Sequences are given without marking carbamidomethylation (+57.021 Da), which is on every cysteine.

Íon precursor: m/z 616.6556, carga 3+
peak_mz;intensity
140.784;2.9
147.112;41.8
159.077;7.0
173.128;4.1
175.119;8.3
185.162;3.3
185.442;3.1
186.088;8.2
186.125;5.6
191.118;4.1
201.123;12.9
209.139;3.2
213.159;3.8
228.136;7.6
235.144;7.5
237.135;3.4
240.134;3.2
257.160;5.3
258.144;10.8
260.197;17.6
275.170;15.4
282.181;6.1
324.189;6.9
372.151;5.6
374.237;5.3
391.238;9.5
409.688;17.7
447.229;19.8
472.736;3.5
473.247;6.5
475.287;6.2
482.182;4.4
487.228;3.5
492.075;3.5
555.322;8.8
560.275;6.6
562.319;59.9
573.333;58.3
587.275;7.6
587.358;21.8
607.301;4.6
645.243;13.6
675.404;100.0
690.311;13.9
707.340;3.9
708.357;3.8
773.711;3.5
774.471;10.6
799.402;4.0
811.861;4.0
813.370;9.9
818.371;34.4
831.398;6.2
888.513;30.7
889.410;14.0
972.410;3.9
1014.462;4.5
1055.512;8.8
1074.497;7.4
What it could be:
1) ISVM(+15.99)GGEQAANVLSTVQK - almost certain
Modifications: oxidation on M4
Precursor mass error: -0.5 ppm
Bonds covered: 13 of 17
From protein: Probable methylcrotonoyl-CoA carboxylase beta chain, mitochondrial (mccc-2, P34385)
Location: 515-532
Taxon: Caenorhabditis elegans
Neutral mass: 1846.945 Da
Peaks accounted for: 147.11 [y1], 173.13 [a2], 186.09 [internal AN], 201.12 [b2], 213.16 [internal VL], 228.14 [internal VQ], 257.16 [y2-H2O], 258.14 [y2-NH3], 275.17 [y2], 282.18 [b3-H2O], 372.15 [internal GGEQ], 374.24 [y3], 447.23 [b4], 475.29 [y4], 562.32 [y5], 675.40 [y6], 690.31 [b7], 774.47 [y7], 818.37 [b8], 888.51 [y8], 889.41 [b9], 1074.50 [b11]

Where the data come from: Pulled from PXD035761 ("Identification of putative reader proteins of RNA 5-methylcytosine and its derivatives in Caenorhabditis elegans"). This sample is of Caenorhabditis elegans origin. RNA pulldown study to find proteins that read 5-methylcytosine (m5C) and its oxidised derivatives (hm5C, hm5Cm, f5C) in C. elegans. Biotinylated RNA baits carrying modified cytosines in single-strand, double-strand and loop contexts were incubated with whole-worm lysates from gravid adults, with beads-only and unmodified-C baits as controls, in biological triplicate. Digestion: trypsin. Tandem mass spectra were obtained on Q Exactive. Fragment peaks have been charge-reduced to 1+ wherever their charge could be determined.